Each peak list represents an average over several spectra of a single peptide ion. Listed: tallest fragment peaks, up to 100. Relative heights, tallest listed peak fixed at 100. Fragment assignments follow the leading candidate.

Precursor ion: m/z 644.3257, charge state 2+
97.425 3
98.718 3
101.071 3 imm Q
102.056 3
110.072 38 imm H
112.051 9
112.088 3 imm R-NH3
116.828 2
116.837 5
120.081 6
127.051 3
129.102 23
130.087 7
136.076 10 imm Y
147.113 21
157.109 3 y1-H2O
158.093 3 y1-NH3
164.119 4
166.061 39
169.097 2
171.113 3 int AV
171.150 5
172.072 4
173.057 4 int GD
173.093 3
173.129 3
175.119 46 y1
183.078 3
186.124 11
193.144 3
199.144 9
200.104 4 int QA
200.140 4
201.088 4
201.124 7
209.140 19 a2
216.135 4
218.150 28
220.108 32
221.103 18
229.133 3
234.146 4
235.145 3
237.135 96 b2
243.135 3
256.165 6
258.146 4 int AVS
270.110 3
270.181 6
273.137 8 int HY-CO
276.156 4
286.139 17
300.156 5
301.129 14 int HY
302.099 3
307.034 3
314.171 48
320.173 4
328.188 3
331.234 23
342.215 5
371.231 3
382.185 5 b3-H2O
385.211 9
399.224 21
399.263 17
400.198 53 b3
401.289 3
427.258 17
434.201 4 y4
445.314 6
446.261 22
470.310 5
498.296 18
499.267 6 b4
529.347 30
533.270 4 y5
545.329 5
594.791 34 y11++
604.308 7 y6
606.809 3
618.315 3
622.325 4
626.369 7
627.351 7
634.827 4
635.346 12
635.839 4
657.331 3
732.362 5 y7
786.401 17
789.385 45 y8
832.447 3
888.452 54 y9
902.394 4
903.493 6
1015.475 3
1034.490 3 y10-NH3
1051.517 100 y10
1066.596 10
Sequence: VHYVGQAVSGDR (confident)
Mods: none
Theoretical neutral mass: 1286.6367 Da
Matched intensity: 47%
Bond coverage: 9 of 11
Protein: Phosphoribosylformylglycinamidine synthase (purL, P15254)
Residues: 952-963
Taxon: Escherichia coli
Residues the ladder does not order: S9-D11

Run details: Origin (species): Escherichia coli. Acquired with HCD fragmentation.